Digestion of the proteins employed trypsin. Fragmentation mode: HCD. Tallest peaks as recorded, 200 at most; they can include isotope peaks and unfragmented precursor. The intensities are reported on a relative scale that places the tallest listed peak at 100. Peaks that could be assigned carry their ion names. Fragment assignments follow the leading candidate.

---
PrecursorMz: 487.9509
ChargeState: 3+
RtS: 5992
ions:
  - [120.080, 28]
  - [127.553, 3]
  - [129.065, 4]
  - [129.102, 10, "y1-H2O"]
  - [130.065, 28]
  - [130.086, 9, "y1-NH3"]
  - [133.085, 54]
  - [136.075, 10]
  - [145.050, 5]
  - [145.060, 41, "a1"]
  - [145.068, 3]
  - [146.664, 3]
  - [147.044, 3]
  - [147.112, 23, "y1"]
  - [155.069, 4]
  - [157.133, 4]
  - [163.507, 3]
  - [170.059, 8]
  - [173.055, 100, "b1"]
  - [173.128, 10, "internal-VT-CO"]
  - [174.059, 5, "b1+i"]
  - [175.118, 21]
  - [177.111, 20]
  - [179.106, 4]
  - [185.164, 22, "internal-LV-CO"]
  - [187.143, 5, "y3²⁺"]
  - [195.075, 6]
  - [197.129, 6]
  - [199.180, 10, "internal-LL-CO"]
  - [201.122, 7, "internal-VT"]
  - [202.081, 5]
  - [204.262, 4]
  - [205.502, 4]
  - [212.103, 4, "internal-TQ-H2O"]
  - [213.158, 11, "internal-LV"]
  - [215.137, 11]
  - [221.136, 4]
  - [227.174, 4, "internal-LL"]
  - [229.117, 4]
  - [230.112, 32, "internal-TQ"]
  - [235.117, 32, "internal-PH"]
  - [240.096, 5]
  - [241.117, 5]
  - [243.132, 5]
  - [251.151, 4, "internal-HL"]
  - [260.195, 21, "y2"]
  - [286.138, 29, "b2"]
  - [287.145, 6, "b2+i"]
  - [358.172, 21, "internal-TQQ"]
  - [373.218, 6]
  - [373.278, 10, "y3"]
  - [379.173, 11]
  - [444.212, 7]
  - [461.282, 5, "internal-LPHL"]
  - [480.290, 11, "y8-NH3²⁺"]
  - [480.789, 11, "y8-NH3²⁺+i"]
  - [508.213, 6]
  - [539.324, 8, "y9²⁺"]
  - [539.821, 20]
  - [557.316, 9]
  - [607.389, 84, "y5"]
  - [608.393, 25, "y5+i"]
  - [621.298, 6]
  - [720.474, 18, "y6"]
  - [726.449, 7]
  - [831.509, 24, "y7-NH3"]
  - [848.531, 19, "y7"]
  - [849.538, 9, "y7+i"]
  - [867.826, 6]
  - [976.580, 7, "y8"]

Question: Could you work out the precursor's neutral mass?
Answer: 1460.831 Da, where the mass equals 3 times (m/z − 1.00728).

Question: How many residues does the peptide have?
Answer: A total of 12 residues.

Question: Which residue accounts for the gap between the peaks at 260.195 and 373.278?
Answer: The interval measures 113.083 and matches leucine or isoleucine (L/I), residue mass 113.084.

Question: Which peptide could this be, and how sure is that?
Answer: (+43.01)-ELVTQQLPHLLK
Probability correct: 0.99

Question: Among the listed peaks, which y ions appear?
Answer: y1, y2, y3, y5, y6, y7, y8 and y9.

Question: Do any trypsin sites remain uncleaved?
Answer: Zero.

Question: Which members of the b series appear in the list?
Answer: b1 and b2.